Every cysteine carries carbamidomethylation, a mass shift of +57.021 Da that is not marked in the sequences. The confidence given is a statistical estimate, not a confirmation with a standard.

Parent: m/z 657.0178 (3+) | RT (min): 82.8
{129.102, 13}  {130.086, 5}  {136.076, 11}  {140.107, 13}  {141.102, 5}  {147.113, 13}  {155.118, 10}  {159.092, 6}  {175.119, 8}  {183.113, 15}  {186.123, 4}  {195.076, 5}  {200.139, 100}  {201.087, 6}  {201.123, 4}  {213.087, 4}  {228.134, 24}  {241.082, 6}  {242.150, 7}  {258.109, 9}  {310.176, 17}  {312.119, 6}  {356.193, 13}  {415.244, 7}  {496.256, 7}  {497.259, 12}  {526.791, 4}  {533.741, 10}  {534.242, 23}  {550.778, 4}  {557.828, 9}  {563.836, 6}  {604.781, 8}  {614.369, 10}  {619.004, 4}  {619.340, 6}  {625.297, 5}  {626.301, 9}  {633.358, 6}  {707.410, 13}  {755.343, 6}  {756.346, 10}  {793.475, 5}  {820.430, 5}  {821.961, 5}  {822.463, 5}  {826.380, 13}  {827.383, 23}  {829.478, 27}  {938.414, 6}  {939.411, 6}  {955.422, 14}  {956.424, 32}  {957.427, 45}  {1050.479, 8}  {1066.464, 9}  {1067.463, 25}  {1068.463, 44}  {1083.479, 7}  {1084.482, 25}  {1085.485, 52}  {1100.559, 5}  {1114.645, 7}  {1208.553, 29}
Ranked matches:
* NPDTQWITK[Propionyl]PVHK[Propionyl]HR	possible
Measured neutral mass: 1968.032 Da
Fragment assignments:
{129.102, 13}[?]  {130.086, 5}[?]  {136.076, 11}[?]  {140.107, 13}[?]  {141.102, 5}[?]  {147.113, 13}[?]  {155.118, 10}[?]  {159.092, 6}[imm(W)]  {175.119, 8}[y_1]  {183.113, 15}[?]  {186.123, 4}[?]  {195.076, 5}[b_2-NH3]  {200.139, 100}[?]  {201.087, 6}[?]  {201.123, 4}[?]  {213.087, 4}[?]  {228.134, 24}[?]  {241.082, 6}[?]  {242.150, 7}[?]  {258.109, 9}[?]  {310.176, 17}[?]  {312.119, 6}[?]  {356.193, 13}[?]  {415.244, 7}[y_6^2]  {496.256, 7}[?]  {497.259, 12}[?]  {526.791, 4}[?]  {533.741, 10}[?]  {534.242, 23}[?]  {550.778, 4}[?]  {557.828, 9}[y_8^2]  {563.836, 6}[?]  {604.781, 8}[?]  {614.369, 10}[y_9^2]  {619.004, 4}[y_14^3]  {619.340, 6}[y_14^3 isotope]  {625.297, 5}[?]  {626.301, 9}[?]  {633.358, 6}[y_4]  {707.410, 13}[y_10^2]  {755.343, 6}[?]  {756.346, 10}[?]  {793.475, 5}[?]  {820.430, 5}[b_13-H2O^2]  {821.961, 5}[y_12^2]  {822.463, 5}[y_12^2 isotope]  {826.380, 13}[?]  {827.383, 23}[?]  {829.478, 27}[y_6]  {938.414, 6}[?]  {939.411, 6}[b_8-NH3]  {955.422, 14}[?]  {956.424, 32}[?]  {957.427, 45}[?]  {1050.479, 8}[?]  {1066.464, 9}[?]  {1067.463, 25}[?]  {1068.463, 44}[?]  {1083.479, 7}[?]  {1084.482, 25}[?]  {1085.485, 52}[?]  {1100.559, 5}[?]  {1114.645, 7}[y_8]  {1208.553, 29}[?]

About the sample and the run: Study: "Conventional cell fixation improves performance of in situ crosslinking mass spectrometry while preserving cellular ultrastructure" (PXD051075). Species in the dataset: Escherichia coli and Homo sapiens. Enzymatic digestion was performed using trypsin. Measured on Orbitrap Eclipse (HCD).